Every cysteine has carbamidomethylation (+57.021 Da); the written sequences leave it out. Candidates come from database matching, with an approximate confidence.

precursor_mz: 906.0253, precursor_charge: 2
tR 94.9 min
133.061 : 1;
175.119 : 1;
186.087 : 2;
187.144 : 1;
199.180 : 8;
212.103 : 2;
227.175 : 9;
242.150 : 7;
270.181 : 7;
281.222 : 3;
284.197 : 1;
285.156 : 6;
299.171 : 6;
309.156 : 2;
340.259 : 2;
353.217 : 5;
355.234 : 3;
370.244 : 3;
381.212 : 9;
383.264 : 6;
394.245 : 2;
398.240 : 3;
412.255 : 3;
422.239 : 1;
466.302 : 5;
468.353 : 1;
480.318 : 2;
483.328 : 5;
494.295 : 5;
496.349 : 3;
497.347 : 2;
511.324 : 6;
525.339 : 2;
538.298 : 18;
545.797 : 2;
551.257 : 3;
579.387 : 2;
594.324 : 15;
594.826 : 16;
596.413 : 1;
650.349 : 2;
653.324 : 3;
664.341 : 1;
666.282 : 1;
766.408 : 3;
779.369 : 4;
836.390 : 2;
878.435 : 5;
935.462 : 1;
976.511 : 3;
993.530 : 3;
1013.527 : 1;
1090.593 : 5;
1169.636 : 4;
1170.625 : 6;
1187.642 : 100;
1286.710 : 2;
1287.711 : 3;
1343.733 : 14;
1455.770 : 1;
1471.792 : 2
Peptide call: LLLQGVPPNIIDSYLR 99%
Modifications: none
Monoisotopic mass: 1810.0353 Da
Matched intensity: 73%
Backbone bonds with an ion: 11 of 15
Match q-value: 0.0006
From protein: Myosin-binding protein C, slow-type (Mybpc1, A0A571BEN1)
Residues: 1114-1129
Protein's organism: Mus musculus
Observed mass: 1810.036 Da
Residues the ladder does not order: N9-I10, S13-L15
Fragment assignments:
ion	m/z
y1	175.119
int QG	186.087
a2	199.180
int PN	212.103
b2	227.175
int LQ	242.150
int QGV	285.156
int LQG	299.171
int PPN	309.156
b3	340.259
int LLQ	355.234
int LQGV	398.240
int LLQG	412.255
int PPNI	422.239
a5	497.347
b5	525.339
y4	538.298
y9++	545.797
y10++	594.324
y10++ isotope	594.826
int PPNIID	650.349
y5	653.324
y6	766.408
y8-NH3	976.511
y8	993.530
y9	1090.593
y10-H2O	1169.636
y10	1187.642
y11	1286.710
y11 isotope	1287.711
y12	1343.733
y13	1471.792

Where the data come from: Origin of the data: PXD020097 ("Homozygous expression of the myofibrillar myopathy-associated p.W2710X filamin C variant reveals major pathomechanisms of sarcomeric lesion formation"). The sample was prepared from Mus musculus. Sample conditions: material: soleus muscle fiber sarcoplasm, laser-microdissected; extract: tryptic digest. The peptides come from proteins digested with trypsin. The instrument used was Q Exactive.